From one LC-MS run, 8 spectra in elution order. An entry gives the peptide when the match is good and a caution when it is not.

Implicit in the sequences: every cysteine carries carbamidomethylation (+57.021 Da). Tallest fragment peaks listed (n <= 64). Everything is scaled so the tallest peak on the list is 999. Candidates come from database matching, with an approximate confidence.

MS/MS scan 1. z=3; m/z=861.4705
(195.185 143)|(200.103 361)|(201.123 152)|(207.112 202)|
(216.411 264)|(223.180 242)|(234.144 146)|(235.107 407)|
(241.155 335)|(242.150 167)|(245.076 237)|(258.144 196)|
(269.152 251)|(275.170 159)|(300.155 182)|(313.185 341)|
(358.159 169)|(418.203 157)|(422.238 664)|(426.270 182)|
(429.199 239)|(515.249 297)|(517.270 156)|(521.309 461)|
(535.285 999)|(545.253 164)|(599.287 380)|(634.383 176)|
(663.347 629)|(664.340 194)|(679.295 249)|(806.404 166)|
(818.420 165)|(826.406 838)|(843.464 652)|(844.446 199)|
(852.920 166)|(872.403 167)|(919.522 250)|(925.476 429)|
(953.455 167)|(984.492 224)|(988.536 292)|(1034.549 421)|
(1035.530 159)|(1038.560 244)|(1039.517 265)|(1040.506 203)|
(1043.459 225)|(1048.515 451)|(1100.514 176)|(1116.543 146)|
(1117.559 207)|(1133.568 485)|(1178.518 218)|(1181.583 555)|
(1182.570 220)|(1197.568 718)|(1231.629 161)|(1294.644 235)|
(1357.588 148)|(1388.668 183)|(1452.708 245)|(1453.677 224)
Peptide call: AQILVGVNKDEGTAFLVYGAPGFSK as its M+1 isotope (high)
Fragment ions:
(195.185 143) (?)|(200.103 361) (b2)|(201.123 152) (?)|(207.112 202) (?)|
(216.411 264) (?)|(223.180 242) (?)|(234.144 146) (y2)|(235.107 407) (?)|
(241.155 335) (?)|(242.150 167) (?)|(245.076 237) (?)|(258.144 196) (?)|
(269.152 251) (?)|(275.170 159) (?)|(300.155 182) (?)|(313.185 341) (b3)|
(358.159 169) (?)|(418.203 157) (?)|(422.238 664) (?)|(426.270 182) (b4)|
(429.199 239) (?)|(515.249 297) (?)|(517.270 156) (y5-H2O)|(521.309 461) (?)|
(535.285 999) (y5)|(545.253 164) (?)|(599.287 380) (?)|(634.383 176) (?)|
(663.347 629) (y7)|(664.340 194) (?)|(679.295 249) (?)|(806.404 166) (?)|
(818.420 165) (?)|(826.406 838) (y8)|(843.464 652) (?)|(844.446 199) (?)|
(852.920 166) (?)|(872.403 167) (?)|(919.522 250) (?)|(925.476 429) (y9)|
(953.455 167) (?)|(984.492 224) (?)|(988.536 292) (b19 2+)|(1034.549 421) (?)|
(1035.530 159) (?)|(1038.560 244) (y10)|(1039.517 265) (?)|(1040.506 203) (?)|
(1043.459 225) (?)|(1048.515 451) (?)|(1100.514 176) (?)|(1116.543 146) (?)|
(1117.559 207) (?)|(1133.568 485) (?)|(1178.518 218) (?)|(1181.583 555) (?)|
(1182.570 220) (?)|(1197.568 718) (?)|(1231.629 161) (?)|(1294.644 235) (?)|
(1357.588 148) (?)|(1388.668 183) (?)|(1452.708 245) (?)|(1453.677 224) (?)

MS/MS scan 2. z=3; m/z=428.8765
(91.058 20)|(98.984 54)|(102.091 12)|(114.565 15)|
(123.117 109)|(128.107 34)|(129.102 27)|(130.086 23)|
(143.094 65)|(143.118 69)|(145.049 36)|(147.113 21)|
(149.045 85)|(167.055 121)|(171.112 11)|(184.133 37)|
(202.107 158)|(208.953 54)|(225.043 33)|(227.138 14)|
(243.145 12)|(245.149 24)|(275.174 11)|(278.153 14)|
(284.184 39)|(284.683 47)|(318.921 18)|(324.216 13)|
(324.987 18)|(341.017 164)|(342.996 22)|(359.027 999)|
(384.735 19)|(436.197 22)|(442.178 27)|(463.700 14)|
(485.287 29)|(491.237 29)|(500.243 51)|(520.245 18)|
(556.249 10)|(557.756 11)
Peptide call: GIDPFSLDALAK and a calcium ion in place of two protons (+37.947 Da), position not fixed by the fragments (low)
Fragment ions:
(91.058 20) (?)|(98.984 54) (?)|(102.091 12) (?)|(114.565 15) (?)|
(123.117 109) (?)|(128.107 34) (?)|(129.102 27) (y1-H2O)|(130.086 23) (y1-NH3)|
(143.094 65) (?)|(143.118 69) (a2)|(145.049 36) (?)|(147.113 21) (y1)|
(149.045 85) (?)|(167.055 121) (?)|(171.112 11) (b2)|(184.133 37) (?)|
(202.107 158) (?)|(208.953 54) (?)|(225.043 33) (?)|(227.138 14) (?)|
(243.145 12) (?)|(245.149 24) (?)|(275.174 11) (?)|(278.153 14) (?)|
(284.184 39) (?)|(284.683 47) (?)|(318.921 18) (?)|(324.216 13) (?)|
(324.987 18) (?)|(341.017 164) (?)|(342.996 22) (?)|(359.027 999) (?)|
(384.735 19) (?)|(436.197 22) (?)|(442.178 27) (?)|(463.700 14) (?)|
(485.287 29) (?)|(491.237 29) (y9-H2O 2+)|(500.243 51) (y9 2+)|(520.245 18) (?)|
(556.249 10) (?)|(557.756 11) (y10 2+)

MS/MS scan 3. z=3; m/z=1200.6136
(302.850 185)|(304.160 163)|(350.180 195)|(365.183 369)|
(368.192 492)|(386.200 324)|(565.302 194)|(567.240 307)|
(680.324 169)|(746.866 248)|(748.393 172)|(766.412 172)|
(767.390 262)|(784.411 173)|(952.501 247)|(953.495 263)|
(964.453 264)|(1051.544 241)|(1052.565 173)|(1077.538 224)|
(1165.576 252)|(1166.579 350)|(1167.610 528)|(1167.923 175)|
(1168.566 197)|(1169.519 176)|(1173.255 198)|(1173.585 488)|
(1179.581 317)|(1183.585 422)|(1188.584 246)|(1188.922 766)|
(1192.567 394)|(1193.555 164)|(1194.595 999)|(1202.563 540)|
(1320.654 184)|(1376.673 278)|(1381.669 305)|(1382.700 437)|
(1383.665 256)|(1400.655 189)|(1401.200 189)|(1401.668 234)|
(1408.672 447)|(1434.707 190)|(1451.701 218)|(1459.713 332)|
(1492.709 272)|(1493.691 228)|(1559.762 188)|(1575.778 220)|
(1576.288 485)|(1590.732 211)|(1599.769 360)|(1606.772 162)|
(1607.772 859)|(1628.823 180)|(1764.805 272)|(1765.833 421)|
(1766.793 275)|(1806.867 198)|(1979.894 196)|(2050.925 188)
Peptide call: (ac)-QSKPVTTPEEIAQVATISANGDKDIGNIISDAM(ox)K (very low); alternatively QSK(ac)PVTTPEEIAQVATISANGDKDIGNIISDAM(ox)K (very low)
Fragment ions for the leading candidate:
(302.850 185) (?)|(304.160 163) (?)|(350.180 195) (?)|(365.183 369) (y3)|
(368.192 492) (b3-H2O)|(386.200 324) (b3)|(565.302 194) (b5-NH3)|(567.240 307) (y5)|
(680.324 169) (y6)|(746.866 248) (y14 2+)|(748.393 172) (?)|(766.412 172) (b7-H2O)|
(767.390 262) (b7-NH3)|(784.411 173) (b7)|(952.501 247) (?)|(953.495 263) (b18-NH3 2+)|
(964.453 264) (y9)|(1051.544 241) (?)|(1052.565 173) (?)|(1077.538 224) (y10)|
(1165.576 252) (y23-H2O 2+)|(1166.579 350) (?)|(1167.610 528) (?)|(1167.923 175) (?)|
(1168.566 197) (?)|(1169.519 176) (?)|(1173.255 198) (?)|(1173.585 488) (?)|
(1179.581 317) (?)|(1183.585 422) (?)|(1188.584 246) (?)|(1188.922 766) (?)|
(1192.567 394) (y11)|(1193.555 164) (?)|(1194.595 999) (parent-H2O 3+)|(1202.563 540) (?)|
(1320.654 184) (y12)|(1376.673 278) (?)|(1381.669 305) (?)|(1382.700 437) (?)|
(1383.665 256) (?)|(1400.655 189) (?)|(1401.200 189) (?)|(1401.668 234) (?)|
(1408.672 447) (y27 2+)|(1434.707 190) (b13-NH3)|(1451.701 218) (b13)|(1459.713 332) (?)|
(1492.709 272) (y14)|(1493.691 228) (?)|(1559.762 188) (?)|(1575.778 220) (?)|
(1576.288 485) (?)|(1590.732 211) (?)|(1599.769 360) (?)|(1606.772 162) (y15)|
(1607.772 859) (y31 2+)|(1628.823 180) (?)|(1764.805 272) (y17)|(1765.833 421) (?)|
(1766.793 275) (?)|(1806.867 198) (?)|(1979.894 196) (?)|(2050.925 188) (?)

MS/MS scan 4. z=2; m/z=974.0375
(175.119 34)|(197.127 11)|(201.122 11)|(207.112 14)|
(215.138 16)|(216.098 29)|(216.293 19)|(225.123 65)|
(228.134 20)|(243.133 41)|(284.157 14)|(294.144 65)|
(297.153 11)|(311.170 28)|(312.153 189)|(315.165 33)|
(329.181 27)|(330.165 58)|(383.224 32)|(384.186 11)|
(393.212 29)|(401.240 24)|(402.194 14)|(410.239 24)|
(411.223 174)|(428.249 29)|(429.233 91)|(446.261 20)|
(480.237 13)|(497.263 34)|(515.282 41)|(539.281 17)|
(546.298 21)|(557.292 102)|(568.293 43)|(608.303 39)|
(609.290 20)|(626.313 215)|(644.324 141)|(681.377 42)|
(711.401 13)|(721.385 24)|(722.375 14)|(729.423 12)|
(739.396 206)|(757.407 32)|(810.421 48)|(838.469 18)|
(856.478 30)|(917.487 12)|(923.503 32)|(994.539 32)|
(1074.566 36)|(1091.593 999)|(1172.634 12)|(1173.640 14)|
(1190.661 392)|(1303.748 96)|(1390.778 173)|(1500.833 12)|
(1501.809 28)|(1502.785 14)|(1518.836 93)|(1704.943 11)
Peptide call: (ac)-ISSVQSIVPALEIANAHR (moderate)
Fragment ions:
(175.119 34) (y1)|(197.127 11) (VP internal)|(201.122 11) (SI internal)|(207.112 14) (?)|
(215.138 16) (a2)|(216.098 29) (QS internal)|(216.293 19) (?)|(225.123 65) (b2-H2O)|
(228.134 20) (VQ internal)|(243.133 41) (b2)|(284.157 14) (?)|(294.144 65) (?)|
(297.153 11) (SVQ-H2O internal)|(311.170 28) (QSI-H2O internal)|(312.153 189) (b3-H2O)|(315.165 33) (SVQ internal)|
(329.181 27) (QSI internal)|(330.165 58) (b3)|(383.224 32) (?)|(384.186 11) (?)|
(393.212 29) (?)|(401.240 24) (a4)|(402.194 14) (SSVQ internal)|(410.239 24) (?)|
(411.223 174) (b4-H2O)|(428.249 29) (VQSI internal)|(429.233 91) (b4)|(446.261 20) (?)|
(480.237 13) (?)|(497.263 34) (?)|(515.282 41) (?)|(539.281 17) (b5-H2O)|
(546.298 21) (y10 2+)|(557.292 102) (b5)|(568.293 43) (y5)|(608.303 39) (?)|
(609.290 20) (?)|(626.313 215) (b6-H2O)|(644.324 141) (b6)|(681.377 42) (y6)|
(711.401 13) (?)|(721.385 24) (?)|(722.375 14) (?)|(729.423 12) (?)|
(739.396 206) (b7-H2O)|(757.407 32) (b7)|(810.421 48) (y7)|(838.469 18) (b8-H2O)|
(856.478 30) (b8)|(917.487 12) (?)|(923.503 32) (y8)|(994.539 32) (y9)|
(1074.566 36) (y10-NH3)|(1091.593 999) (y10)|(1172.634 12) (?)|(1173.640 14) (y11-NH3)|
(1190.661 392) (y11)|(1303.748 96) (y12)|(1390.778 173) (y13)|(1500.833 12) (y14-H2O)|
(1501.809 28) (y14-NH3)|(1502.785 14) (?)|(1518.836 93) (y14)|(1704.943 11) (y16)

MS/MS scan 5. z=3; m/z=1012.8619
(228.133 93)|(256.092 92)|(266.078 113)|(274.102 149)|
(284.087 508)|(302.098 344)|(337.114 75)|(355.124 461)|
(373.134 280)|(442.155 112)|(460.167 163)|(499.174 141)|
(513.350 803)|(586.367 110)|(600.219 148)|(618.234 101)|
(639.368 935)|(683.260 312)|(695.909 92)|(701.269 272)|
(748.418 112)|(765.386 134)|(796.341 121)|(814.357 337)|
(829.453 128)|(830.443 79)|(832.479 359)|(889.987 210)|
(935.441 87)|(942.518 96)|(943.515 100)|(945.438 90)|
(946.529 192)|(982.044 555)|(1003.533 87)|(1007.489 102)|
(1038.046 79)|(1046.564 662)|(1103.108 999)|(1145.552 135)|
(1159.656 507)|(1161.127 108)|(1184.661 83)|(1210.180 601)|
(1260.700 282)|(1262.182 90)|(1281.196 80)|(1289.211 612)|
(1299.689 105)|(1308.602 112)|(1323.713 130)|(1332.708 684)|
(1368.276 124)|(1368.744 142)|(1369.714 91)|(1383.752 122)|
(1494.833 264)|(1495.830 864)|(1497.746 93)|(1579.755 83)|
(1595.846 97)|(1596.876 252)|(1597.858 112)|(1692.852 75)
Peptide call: (ac)-DGSASGTTLLEALDCILPPTRPTDKPLR (high)
Fragment ions:
(228.133 93) (?)|(256.092 92) (?)|(266.078 113) (?)|(274.102 149) (a3)|
(284.087 508) (b3-H2O)|(302.098 344) (b3)|(337.114 75) (?)|(355.124 461) (b4-H2O)|
(373.134 280) (b4)|(442.155 112) (b5-H2O)|(460.167 163) (b5)|(499.174 141) (b6-H2O)|
(513.350 803) (y4)|(586.367 110) (?)|(600.219 148) (b7-H2O)|(618.234 101) (b7)|
(639.368 935) (y11 2+)|(683.260 312) (?)|(695.909 92) (y12 2+)|(701.269 272) (b8-H2O)|
(748.418 112) (?)|(765.386 134) (?)|(796.341 121) (?)|(814.357 337) (b9-H2O)|
(829.453 128) (?)|(830.443 79) (?)|(832.479 359) (y14 2+)|(889.987 210) (y15 2+)|
(935.441 87) (?)|(942.518 96) (?)|(943.515 100) (?)|(945.438 90) (b10)|
(946.529 192) (y16 2+)|(982.044 555) (y17 2+)|(1003.533 87) (?)|(1007.489 102) (?)|
(1038.046 79) (y18-NH3 2+)|(1046.564 662) (y18 2+)|(1103.108 999) (y19 2+)|(1145.552 135) (b12)|
(1159.656 507) (y20 2+)|(1161.127 108) (?)|(1184.661 83) (?)|(1210.180 601) (y21 2+)|
(1260.700 282) (y22 2+)|(1262.182 90) (?)|(1281.196 80) (?)|(1289.211 612) (y23 2+)|
(1299.689 105) (?)|(1308.602 112) (?)|(1323.713 130) (y24-H2O 2+)|(1332.708 684) (y24 2+)|
(1368.276 124) (?)|(1368.744 142) (?)|(1369.714 91) (?)|(1383.752 122) (?)|
(1494.833 264) (?)|(1495.830 864) (?)|(1497.746 93) (?)|(1579.755 83) (?)|
(1595.846 97) (?)|(1596.876 252) (?)|(1597.858 112) (?)|(1692.852 75) (?)

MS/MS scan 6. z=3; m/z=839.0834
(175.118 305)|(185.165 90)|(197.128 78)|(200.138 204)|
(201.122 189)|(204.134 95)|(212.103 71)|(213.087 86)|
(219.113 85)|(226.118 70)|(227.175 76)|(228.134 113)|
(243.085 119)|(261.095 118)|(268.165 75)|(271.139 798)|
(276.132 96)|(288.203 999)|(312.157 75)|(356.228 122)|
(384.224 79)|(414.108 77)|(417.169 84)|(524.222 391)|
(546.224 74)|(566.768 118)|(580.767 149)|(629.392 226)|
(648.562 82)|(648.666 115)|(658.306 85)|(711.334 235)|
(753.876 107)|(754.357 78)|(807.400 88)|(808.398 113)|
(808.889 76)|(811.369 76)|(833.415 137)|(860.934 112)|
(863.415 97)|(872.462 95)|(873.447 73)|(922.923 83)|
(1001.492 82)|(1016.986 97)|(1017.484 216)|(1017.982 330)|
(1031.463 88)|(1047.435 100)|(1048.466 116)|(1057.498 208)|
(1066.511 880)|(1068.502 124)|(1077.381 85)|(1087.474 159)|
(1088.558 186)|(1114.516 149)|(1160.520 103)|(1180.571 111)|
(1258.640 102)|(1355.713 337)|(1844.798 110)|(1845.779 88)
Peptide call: GVNLPNAEVDLPGLSEQDLLDLR plus a calcium ion in place of two protons (+37.947 Da), site not determined (high)
Fragment ions:
(175.118 305) (y1)|(185.165 90) (?)|(197.128 78) (?)|(200.138 204) (NL-CO internal)|
(201.122 189) (LS internal)|(204.134 95) (?)|(212.103 71) (PN internal)|(213.087 86) (?)|
(219.113 85) (?)|(226.118 70) (?)|(227.175 76) (LL internal)|(228.134 113) (NL internal)|
(243.085 119) (?)|(261.095 118) (?)|(268.165 75) (LPG internal)|(271.139 798) (b3)|
(276.132 96) (?)|(288.203 999) (y2)|(312.157 75) (?)|(356.228 122) (a4)|
(384.224 79) (b4)|(414.108 77) (?)|(417.169 84) (?)|(524.222 391) (?)|
(546.224 74) (?)|(566.768 118) (?)|(580.767 149) (?)|(629.392 226) (y5)|
(648.562 82) (?)|(648.666 115) (?)|(658.306 85) (?)|(711.334 235) (?)|
(753.876 107) (?)|(754.357 78) (?)|(807.400 88) (?)|(808.398 113) (?)|
(808.889 76) (?)|(811.369 76) (?)|(833.415 137) (parent-NH3 3+)|(860.934 112) (y15 2+)|
(863.415 97) (?)|(872.462 95) (?)|(873.447 73) (?)|(922.923 83) (?)|
(1001.492 82) (?)|(1016.986 97) (?)|(1017.484 216) (?)|(1017.982 330) (y18 2+)|
(1031.463 88) (?)|(1047.435 100) (b10)|(1048.466 116) (?)|(1057.498 208) (y19-H2O 2+)|
(1066.511 880) (y19 2+)|(1068.502 124) (?)|(1077.381 85) (?)|(1087.474 159) (?)|
(1088.558 186) (y9)|(1114.516 149) (?)|(1160.520 103) (b11)|(1180.571 111) (?)|
(1258.640 102) (?)|(1355.713 337) (y12)|(1844.798 110) (?)|(1845.779 88) (?)

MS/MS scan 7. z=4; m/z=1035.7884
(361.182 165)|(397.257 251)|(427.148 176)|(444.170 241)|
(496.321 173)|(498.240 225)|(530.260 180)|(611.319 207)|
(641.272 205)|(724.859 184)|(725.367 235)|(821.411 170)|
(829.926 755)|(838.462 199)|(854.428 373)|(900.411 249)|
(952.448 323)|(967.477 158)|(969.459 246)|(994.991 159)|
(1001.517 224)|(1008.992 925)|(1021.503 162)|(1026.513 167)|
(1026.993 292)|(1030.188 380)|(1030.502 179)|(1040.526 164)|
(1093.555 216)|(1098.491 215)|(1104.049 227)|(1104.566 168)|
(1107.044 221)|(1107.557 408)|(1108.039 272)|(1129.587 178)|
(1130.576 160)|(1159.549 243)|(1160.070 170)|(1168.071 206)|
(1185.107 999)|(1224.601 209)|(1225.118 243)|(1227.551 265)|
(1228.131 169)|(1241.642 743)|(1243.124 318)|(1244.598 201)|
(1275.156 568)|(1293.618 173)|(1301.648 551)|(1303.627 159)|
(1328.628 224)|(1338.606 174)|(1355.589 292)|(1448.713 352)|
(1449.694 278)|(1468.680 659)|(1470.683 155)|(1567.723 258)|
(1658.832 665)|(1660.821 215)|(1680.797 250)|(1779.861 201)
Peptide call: AFITHGGTN(deam)GIYEAIYHGIPVVGIPLFGDQYDNIVHLK (moderate)
Fragment ions:
(361.182 165) (?)|(397.257 251) (y3)|(427.148 176) (?)|(444.170 241) (?)|
(496.321 173) (y4)|(498.240 225) (?)|(530.260 180) (PLFGD internal)|(611.319 207) (?)|
(641.272 205) (?)|(724.859 184) (y12 2+)|(725.367 235) (y12 2+ isotope)|(821.411 170) (y14-NH3 2+)|
(829.926 755) (y14 2+)|(838.462 199) (y7)|(854.428 373) (?)|(900.411 249) (b9)|
(952.448 323) (b18 2+)|(967.477 158) (?)|(969.459 246) (?)|(994.991 159) (?)|
(1001.517 224) (?)|(1008.992 925) (b19 2+)|(1021.503 162) (?)|(1026.513 167) (?)|
(1026.993 292) (?)|(1030.188 380) (?)|(1030.502 179) (?)|(1040.526 164) (?)|
(1093.555 216) (?)|(1098.491 215) (?)|(1104.049 227) (?)|(1104.566 168) (?)|
(1107.044 221) (b21 2+)|(1107.557 408) (?)|(1108.039 272) (?)|(1129.587 178) (y9)|
(1130.576 160) (?)|(1159.549 243) (?)|(1160.070 170) (?)|(1168.071 206) (?)|
(1185.107 999) (b23 2+)|(1224.601 209) (?)|(1225.118 243) (?)|(1227.551 265) (?)|
(1228.131 169) (?)|(1241.642 743) (b24 2+)|(1243.124 318) (?)|(1244.598 201) (?)|
(1275.156 568) (?)|(1293.618 173) (?)|(1301.648 551) (y11)|(1303.627 159) (?)|
(1328.628 224) (?)|(1338.606 174) (?)|(1355.589 292) (?)|(1448.713 352) (y12)|
(1449.694 278) (?)|(1468.680 659) (?)|(1470.683 155) (?)|(1567.723 258) (?)|
(1658.832 665) (y14)|(1660.821 215) (?)|(1680.797 250) (?)|(1779.861 201) (?)

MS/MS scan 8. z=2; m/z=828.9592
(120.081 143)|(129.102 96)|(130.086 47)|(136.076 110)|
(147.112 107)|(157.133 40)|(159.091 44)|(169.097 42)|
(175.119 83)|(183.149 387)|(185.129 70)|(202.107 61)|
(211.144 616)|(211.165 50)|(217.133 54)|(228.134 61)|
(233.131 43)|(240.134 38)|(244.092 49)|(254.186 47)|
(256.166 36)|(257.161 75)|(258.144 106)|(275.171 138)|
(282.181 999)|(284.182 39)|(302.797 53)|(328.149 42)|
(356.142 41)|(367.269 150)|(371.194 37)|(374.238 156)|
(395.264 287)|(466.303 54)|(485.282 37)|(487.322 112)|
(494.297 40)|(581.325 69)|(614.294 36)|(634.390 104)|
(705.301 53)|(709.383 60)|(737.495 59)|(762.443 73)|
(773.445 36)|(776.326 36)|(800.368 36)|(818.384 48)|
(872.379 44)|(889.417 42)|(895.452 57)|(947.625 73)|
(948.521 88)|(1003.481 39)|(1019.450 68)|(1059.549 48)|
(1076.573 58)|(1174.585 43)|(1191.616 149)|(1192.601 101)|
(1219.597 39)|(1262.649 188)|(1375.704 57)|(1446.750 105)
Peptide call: (+26)-LAALADQWQFLVQK (high)
Fragment ions:
(120.081 143) (immonium F)|(129.102 96) (y1-H2O)|(130.086 47) (y1-NH3)|(136.076 110) (?)|
(147.112 107) (y1)|(157.133 40) (AL-CO internal)|(159.091 44) (immonium W)|(169.097 42) (?)|
(175.119 83) (?)|(183.149 387) (a2)|(185.129 70) (AL internal)|(202.107 61) (?)|
(211.144 616) (b2)|(211.165 50) (?)|(217.133 54) (?)|(228.134 61) (VQ internal)|
(233.131 43) (?)|(240.134 38) (?)|(244.092 49) (DQ internal)|(254.186 47) (a3)|
(256.166 36) (AAL internal)|(257.161 75) (y2-H2O)|(258.144 106) (y2-NH3)|(275.171 138) (y2)|
(282.181 999) (b3)|(284.182 39) (?)|(302.797 53) (?)|(328.149 42) (?)|
(356.142 41) (?)|(367.269 150) (a4)|(371.194 37) (?)|(374.238 156) (y3)|
(395.264 287) (b4)|(466.303 54) (b5)|(485.282 37) (?)|(487.322 112) (y4)|
(494.297 40) (?)|(581.325 69) (b6)|(614.294 36) (?)|(634.390 104) (y5)|
(705.301 53) (?)|(709.383 60) (b7)|(737.495 59) (?)|(762.443 73) (y6)|
(773.445 36) (?)|(776.326 36) (?)|(800.368 36) (?)|(818.384 48) (?)|
(872.379 44) (?)|(889.417 42) (?)|(895.452 57) (b8)|(947.625 73) (?)|
(948.521 88) (y7)|(1003.481 39) (?)|(1019.450 68) (?)|(1059.549 48) (y8-NH3)|
(1076.573 58) (y8)|(1174.585 43) (y9-NH3)|(1191.616 149) (y9)|(1192.601 101) (?)|
(1219.597 39) (?)|(1262.649 188) (y10)|(1375.704 57) (?)|(1446.750 105) (y12)

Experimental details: The sample was obtained from Mus musculus. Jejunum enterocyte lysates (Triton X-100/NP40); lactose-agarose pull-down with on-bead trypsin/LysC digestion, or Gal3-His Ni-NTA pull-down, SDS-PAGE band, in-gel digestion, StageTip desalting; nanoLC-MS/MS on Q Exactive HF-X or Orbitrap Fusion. The sample: strain: C57BL/6; material: jejunum enterocytes. Proteins were digested with trypsin. Fragmentation type: HCD.